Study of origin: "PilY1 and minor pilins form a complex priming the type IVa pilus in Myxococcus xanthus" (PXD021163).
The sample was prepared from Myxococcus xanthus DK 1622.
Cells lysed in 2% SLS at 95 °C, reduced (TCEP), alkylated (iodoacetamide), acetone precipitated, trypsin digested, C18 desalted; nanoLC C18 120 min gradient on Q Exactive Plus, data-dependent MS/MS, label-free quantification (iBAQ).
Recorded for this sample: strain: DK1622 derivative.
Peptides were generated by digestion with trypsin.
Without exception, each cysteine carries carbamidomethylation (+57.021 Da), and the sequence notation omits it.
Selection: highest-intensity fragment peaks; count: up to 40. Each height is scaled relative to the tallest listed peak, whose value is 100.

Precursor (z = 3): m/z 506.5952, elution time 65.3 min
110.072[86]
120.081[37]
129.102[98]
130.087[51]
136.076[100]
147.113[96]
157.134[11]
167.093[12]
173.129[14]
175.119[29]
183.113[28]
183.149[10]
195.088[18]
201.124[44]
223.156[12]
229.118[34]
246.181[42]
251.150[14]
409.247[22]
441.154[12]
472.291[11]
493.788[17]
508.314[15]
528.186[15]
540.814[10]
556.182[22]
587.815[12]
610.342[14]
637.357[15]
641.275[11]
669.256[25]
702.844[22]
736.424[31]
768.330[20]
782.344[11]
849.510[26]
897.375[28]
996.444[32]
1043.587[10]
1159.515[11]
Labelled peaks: 147.113 y1, 246.181 y2, 409.247 y3, 508.314 y4, 637.357 y5, 736.424 y6, 849.510 y7, 493.788 y8²⁺, 1043.587 y9, 587.815 y10²⁺, 702.844 y12²⁺, 229.118 b2, 782.344 b7, 129.102 y1-H2O, 130.087 y1-NH3, 201.124 a2, 167.093 int. GH-CO, 195.088 int. GH, 223.156 int. HL-CO, 251.150 int. HL, 441.154 int. DMGH, 110.072 imm. H, 136.076 imm. Y
Likeliest peptide: IDDMGHLVEVYVK (0.99)
Modified residues: none; Chemical formula: C68H108N16O21S; Error: +2.8 ppm; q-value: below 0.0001; Protein: Arginine--tRNA ligase (argS, Q1D785); Residues: 185-197; Species: Myxococcus xanthus; Observed mass: 1516.764 Da; Order not shown by the fragments: none